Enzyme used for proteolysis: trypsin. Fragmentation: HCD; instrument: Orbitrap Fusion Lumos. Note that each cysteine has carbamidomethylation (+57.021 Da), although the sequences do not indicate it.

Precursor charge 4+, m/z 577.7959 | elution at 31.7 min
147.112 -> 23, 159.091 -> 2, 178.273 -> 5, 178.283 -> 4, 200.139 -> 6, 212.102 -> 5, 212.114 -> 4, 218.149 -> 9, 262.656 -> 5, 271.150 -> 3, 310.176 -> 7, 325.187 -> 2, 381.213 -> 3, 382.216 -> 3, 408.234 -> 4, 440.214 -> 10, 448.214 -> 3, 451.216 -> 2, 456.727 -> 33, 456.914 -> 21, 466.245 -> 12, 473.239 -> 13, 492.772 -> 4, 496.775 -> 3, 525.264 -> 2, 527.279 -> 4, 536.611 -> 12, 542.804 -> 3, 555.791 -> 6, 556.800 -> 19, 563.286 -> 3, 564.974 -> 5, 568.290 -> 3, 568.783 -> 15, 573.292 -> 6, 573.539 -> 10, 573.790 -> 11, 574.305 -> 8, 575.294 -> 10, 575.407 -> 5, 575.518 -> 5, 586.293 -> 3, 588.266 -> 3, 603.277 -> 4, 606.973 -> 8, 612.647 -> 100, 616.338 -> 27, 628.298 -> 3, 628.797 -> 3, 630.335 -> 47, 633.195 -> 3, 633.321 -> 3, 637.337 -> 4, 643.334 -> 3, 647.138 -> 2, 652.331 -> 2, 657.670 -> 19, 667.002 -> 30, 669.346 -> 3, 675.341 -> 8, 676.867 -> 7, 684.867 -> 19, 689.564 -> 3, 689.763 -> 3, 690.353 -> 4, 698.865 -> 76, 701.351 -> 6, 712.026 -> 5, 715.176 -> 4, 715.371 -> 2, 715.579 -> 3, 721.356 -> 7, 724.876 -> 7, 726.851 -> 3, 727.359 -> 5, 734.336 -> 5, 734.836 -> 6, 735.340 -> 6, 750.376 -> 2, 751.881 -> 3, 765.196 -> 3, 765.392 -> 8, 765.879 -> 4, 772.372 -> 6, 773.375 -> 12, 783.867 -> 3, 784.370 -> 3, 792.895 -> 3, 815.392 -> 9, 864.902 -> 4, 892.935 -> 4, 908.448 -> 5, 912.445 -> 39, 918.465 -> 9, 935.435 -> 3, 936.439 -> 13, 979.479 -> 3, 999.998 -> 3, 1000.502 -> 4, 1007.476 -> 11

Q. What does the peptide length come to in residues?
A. Residue count: 18.

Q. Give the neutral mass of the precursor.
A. 2307.154 Da. Working: subtract the proton mass 1.00728 from the m/z, then multiply by 4.

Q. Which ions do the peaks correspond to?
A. 147.112 y_1, 212.102 int. NP, 262.656 b_4 2+, 271.150 b_2, 310.176 y_2, 325.187 int. PNL, 440.214 int. PNLD, 448.214 y_7-NH3 2+, 456.727 y_7 2+, 466.245 b_11 3+, 473.239 y_3, 492.772 b_8 2+, 536.611 b_13 3+, 556.800 b_9 2+, 573.292 precursor-H2O 4+, 573.539 precursor-NH3 4+, 573.790 precursor-NH3 4+ 13C, 574.305 b_14 3+, 588.266 y_4, 603.277 int. PNLDY, 612.647 b_15 3+, 630.335 b_10 2+, 667.002 b_16 3+, 690.353 b_11-NH3 2+, 698.865 b_11 2+, 701.351 y_5, 721.356 b_17 3+, 735.340 y_11-H2O 2+, 815.392 y_6, 892.935 y_14 2+, 912.445 y_7, 918.465 b_15 2+, 999.998 b_16 2+, 1000.502 b_16 2+ 13C

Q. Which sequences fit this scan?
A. RNPRPVTYQFHPNLDYYK
Posterior probability: 99%

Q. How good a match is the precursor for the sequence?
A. m/z calculated: 577.7960. Resulting error: -0.2 ppm.

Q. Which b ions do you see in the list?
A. b2, b4, b8, b9, b10, b11, b13, b14, b15, b16 and b17.

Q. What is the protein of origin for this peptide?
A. TBC1 domain family member 5 (TBC1D5, Q92609, Homo sapiens), residues 416 to 433.